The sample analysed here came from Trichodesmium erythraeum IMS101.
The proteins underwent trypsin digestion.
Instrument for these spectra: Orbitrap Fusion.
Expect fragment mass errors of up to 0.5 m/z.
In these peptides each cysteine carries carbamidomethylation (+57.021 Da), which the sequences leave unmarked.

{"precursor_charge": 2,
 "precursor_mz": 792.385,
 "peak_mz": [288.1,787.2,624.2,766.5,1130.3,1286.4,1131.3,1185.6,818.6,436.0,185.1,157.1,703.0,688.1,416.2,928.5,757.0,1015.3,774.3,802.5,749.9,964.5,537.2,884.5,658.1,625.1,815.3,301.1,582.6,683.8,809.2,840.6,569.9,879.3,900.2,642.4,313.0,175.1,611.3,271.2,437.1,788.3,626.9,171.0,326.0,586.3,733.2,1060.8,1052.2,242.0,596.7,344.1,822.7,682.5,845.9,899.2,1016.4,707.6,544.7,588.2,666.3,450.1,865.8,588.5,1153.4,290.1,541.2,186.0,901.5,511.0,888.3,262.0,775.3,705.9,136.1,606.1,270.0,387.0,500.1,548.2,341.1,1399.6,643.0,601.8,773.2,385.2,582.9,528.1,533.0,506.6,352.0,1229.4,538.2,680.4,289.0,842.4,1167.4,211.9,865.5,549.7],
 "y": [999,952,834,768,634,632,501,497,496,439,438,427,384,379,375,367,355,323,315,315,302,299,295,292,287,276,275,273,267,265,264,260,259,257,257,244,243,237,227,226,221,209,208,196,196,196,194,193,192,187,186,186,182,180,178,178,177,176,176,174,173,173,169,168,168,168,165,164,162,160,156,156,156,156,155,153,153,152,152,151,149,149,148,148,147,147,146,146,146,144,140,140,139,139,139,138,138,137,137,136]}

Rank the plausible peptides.
IALGVDDIYSTCEK
P(correct): 0.99

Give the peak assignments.
y3 436.0; y4 537.2; y5 624.2; y6 787.2; y7 900.2; y8 1015.3; y9 1130.3; y10 1229.4; y11 1286.4; y12 1399.6; b2 185.1; b7-H2O 666.3; a2 157.1; a3 270.0; a6 541.2; y5-H2O or y10-H2O^2+ 606.1; Y immonium 136.1; y4 M+1 538.2; y5 M+1 625.1; y6 M+1 788.3; y8 M+1 1016.4; y9 M+1 1131.3

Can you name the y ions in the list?
y3, y4, y5, y6, y7, y8, y9, y10, y11 and y12.

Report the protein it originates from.
Lactoylglutathione lyase (Tery_3491, Q10YU3), residues 75 to 88.